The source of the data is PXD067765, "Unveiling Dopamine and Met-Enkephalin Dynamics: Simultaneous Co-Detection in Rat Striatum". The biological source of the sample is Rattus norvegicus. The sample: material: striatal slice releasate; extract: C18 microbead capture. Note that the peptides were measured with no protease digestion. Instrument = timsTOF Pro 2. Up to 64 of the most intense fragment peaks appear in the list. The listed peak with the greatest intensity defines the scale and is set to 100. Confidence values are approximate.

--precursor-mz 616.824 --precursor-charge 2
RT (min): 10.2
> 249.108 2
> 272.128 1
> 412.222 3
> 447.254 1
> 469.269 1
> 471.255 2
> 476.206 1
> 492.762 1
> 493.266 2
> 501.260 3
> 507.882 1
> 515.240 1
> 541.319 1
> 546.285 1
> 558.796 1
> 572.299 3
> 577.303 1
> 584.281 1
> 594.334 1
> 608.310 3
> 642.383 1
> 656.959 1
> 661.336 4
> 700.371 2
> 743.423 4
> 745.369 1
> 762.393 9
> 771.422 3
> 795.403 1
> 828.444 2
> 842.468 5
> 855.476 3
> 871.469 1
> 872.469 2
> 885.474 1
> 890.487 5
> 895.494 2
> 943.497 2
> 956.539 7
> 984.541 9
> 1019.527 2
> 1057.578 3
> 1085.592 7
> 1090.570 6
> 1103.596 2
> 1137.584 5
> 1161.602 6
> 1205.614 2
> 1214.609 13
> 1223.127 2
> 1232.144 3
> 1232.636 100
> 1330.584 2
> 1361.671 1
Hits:
1) AAAEKTKQGVTE	near certain, 99%
Modifications: none; Molecular formula: C51H89N15O20; Monoisotopic mass: 1231.6408 Da; Matched intensity: 71%; Cleavages seen: 10 of 11; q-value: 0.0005; Measured neutral mass: 1231.633 Da
Fragment matches:
y2	249.108
y6	661.336
y7	762.393
y8	890.487
y9	1019.527
y10	1090.570
y11	1161.602
b5	471.255
b6	572.299
b8	828.444
b9	885.474
b10	984.541
b10²⁺	492.762
b11	1085.592
y5-H2O	515.240
y7-NH3	745.369
y8-H2O	872.469
y9-H2O²⁺	501.260
a10	956.539
a11	1057.578
precursor-NH3²⁺	608.310
precursor	1232.636